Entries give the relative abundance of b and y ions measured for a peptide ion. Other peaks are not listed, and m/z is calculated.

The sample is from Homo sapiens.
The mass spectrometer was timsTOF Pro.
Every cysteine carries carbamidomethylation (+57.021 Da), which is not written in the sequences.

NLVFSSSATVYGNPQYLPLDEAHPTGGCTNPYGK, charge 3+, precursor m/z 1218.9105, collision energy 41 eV
mz[327.203]=100 = b3
mz[464.250]=49 = y4
mz[474.271]=27 = b4
mz[561.303]=77 = b5
mz[648.335]=67 = b6
mz[735.367]=70 = b7
mz[806.404]=41 = b8
mz[907.412]=95 = y17 2+
mz[907.452]=79 = b9
mz[963.954]=58 = y18 2+
mz[1006.520]=34 = b10
mz[1109.515]=56 = y20 2+
mz[1151.515]=33 = y11
mz[1158.042]=41 = y21 2+
mz[1169.584]=36 = b11
mz[1226.605]=19 = b12
mz[1243.574]=40 = y23 2+
mz[1325.106]=44 = y24 2+
mz[1340.648]=29 = b13
mz[1374.640]=41 = y25 2+
mz[1425.164]=64 = y26 2+
mz[1460.682]=43 = y27 2+
mz[1547.714]=52 = y29 2+

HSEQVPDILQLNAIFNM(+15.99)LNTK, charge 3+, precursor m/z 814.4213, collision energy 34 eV
mz[453.719]=100 = b8 2+
mz[475.287]=65 = y4
mz[574.291]=84 = b10 2+
mz[581.268]=100 = b5
mz[622.323]=39 = y5
mz[630.833]=50 = b11 2+
mz[647.845]=69 = y11 2+
mz[687.854]=88 = b12 2+
mz[711.874]=44 = y12 2+
mz[723.373]=63 = b13 2+
mz[736.366]=75 = y6
mz[793.348]=82 = b7
mz[853.449]=45 = b15 2+
mz[883.434]=8 = y7
mz[906.432]=48 = b8
mz[996.518]=67 = y8
mz[1019.516]=22 = b9
mz[1067.555]=69 = y9
mz[1147.574]=33 = b10
mz[1181.598]=72 = y10
mz[1294.682]=7 = y11
mz[1445.738]=57 = b13

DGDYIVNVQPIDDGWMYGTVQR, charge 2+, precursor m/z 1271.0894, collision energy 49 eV
mz[451.146]=49 = b4
mz[560.315]=46 = y5
mz[564.230]=95 = b5
mz[663.298]=64 = b6
mz[854.419]=91 = y7
mz[876.410]=100 = b8
mz[1004.468]=81 = b9
mz[1097.520]=80 = y9
mz[1327.574]=37 = y11
mz[1537.710]=61 = y13

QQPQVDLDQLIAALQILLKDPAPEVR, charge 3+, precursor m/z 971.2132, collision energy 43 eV
mz[257.124]=72 = b2
mz[482.236]=59 = b4
mz[668.373]=40 = y6
mz[783.400]=44 = y7
mz[809.415]=60 = b7
mz[817.485]=41 = y15 2+
mz[911.495]=48 = y8
mz[1024.579]=49 = y9
mz[1166.168]=100 = y21 2+
mz[1215.702]=55 = y22 2+
mz[1328.258]=52 = y24 2+

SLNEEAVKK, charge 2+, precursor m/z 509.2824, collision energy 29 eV
mz[275.208]=34 = y2
mz[315.166]=22 = b3
mz[374.276]=15 = y3
mz[444.209]=18 = b4
mz[445.313]=36 = y4
mz[573.251]=19 = b5
mz[574.356]=29 = y5
mz[644.289]=21 = b6
mz[703.398]=49 = y6
mz[817.441]=100 = y7
mz[871.452]=30 = b8

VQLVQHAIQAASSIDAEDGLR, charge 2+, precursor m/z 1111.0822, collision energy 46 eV
mz[345.224]=93 = y3
mz[460.251]=46 = y4
mz[589.294]=73 = y5
mz[660.331]=66 = y6
mz[705.404]=100 = b6
mz[776.441]=50 = b7
mz[889.525]=69 = b8
mz[1062.506]=35 = y10
mz[1088.621]=93 = b10
mz[1445.723]=63 = y14
mz[1561.833]=63 = b15

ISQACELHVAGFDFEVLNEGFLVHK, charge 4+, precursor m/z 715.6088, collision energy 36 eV
mz[284.172]=39 = y2
mz[350.711]=50 = y6 2+
mz[383.240]=100 = y3
mz[472.253]=91 = y8 2+
mz[496.324]=49 = y4
mz[578.330]=13 = y10 2+
mz[643.393]=41 = y5
mz[657.319]=63 = b12 2+
mz[689.292]=33 = b6
mz[700.414]=71 = y6
mz[714.832]=48 = b13 2+
mz[788.367]=58 = b14 2+
mz[802.376]=92 = b7
mz[829.457]=56 = y7
mz[852.888]=83 = b15 2+
mz[939.435]=51 = b8
mz[943.500]=35 = y8
mz[1056.584]=72 = y9
mz[1155.652]=26 = y10
mz[1166.562]=40 = b11

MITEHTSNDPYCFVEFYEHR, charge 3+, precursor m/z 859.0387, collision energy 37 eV
mz[515.219]=100 = b9 2+
mz[612.281]=60 = b5
mz[725.292]=50 = b12 2+
mz[725.316]=6 = y10 2+
mz[751.352]=75 = y5
mz[773.843]=45 = y11 2+
mz[880.395]=48 = y6
mz[979.463]=36 = y7
mz[1029.431]=21 = b9
mz[1126.532]=38 = y8
mz[1286.562]=99 = y9
mz[1449.577]=6 = b12